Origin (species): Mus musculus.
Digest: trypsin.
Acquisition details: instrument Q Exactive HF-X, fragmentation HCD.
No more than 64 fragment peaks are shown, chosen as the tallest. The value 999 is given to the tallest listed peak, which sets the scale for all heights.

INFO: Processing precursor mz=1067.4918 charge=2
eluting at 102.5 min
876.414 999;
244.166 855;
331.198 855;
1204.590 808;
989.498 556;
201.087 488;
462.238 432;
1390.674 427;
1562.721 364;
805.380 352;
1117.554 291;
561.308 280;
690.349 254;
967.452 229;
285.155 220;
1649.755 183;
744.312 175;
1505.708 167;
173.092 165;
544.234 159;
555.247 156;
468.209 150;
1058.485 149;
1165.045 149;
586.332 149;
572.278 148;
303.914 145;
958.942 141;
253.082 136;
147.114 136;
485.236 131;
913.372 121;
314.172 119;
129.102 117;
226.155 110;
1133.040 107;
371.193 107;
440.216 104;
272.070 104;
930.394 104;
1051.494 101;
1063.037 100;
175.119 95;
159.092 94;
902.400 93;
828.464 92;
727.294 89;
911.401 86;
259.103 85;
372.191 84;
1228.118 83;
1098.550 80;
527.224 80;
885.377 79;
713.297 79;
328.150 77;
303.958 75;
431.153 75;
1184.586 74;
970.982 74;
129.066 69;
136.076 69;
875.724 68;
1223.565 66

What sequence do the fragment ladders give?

A precursor at m/z 1067.4918 with charge 2+ means a neutral mass of 2132.969 Da.

The y-ion series, read from the C-terminus, with a start of 19.018 (water plus a proton):
y1 147.114: +128.096 = K
y2 244.166: +97.052 = P
y3 331.198: +87.032 = S
y4 462.238: +131.040 = M
y5 561.308: +99.070 = V
y6 690.349: +129.041 = E
y7 805.380: +115.031 = D
y8 876.414: +71.034 = A
y9 989.498: +113.084 = L/I
y10 1117.554: +128.056 = Q
y11 1204.590: +87.036 = S
y12 1390.674: +186.084 = W
y13 1505.708: +115.034 = D
y14 1562.721: +57.013 = G
y15 1649.755: +87.034 = S
Delta (MH+ - last y): 484.22 = a gap of unknown composition

b series, N-terminal residue first, counted from a proton (1.007):
b2 201.087: +200.080 = a gap (could be A + E, in either order)
b3 314.172: +113.085 = L/I
b4 371.193: +57.021 = G
b5 485.236: +114.043 = N
b ion 744.312: +259.076 = a gap of unknown composition
b ion 930.394: +186.082 = W

Partial sequence: (200.080 Da)LGNSGDWSQLADEVMSPK. L stands for leucine or isoleucine, which have the same mass.

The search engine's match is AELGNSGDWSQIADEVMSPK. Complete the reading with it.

200.080 = AE (calculated 200.080)
Its calculated mass is 2132.968 Da, and the precursor gives 2132.969.

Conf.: high
Assignments: 129.102 y1-H2O, 147.114 y1, 159.092 imm(W), 173.092 a2, 201.087 b2, 226.155 y2-H2O, 244.166 y2, 259.103 internal GNS, 285.155 internal LGN, 314.172 b3, 331.198 y3, 371.193 b4, 372.191 internal LGNS, 462.238 y4, 468.209 b5-NH3, 485.236 b5, 555.247 b6-NH3, 561.308 y5, 690.349 y6, 727.294 b8-NH3, 744.312 b8, 805.380 y7, 876.414 y8, 902.400 y17-NH3^2, 913.372 b9-NH3, 930.394 b9, 958.942 y18-NH3^2, 967.452 y18^2, 989.498 y9, 1058.485 precursor-H2O^2, 1117.554 y10, 1204.590 y11, 1390.674 y12, 1505.708 y13, 1562.721 y14, 1649.755 y15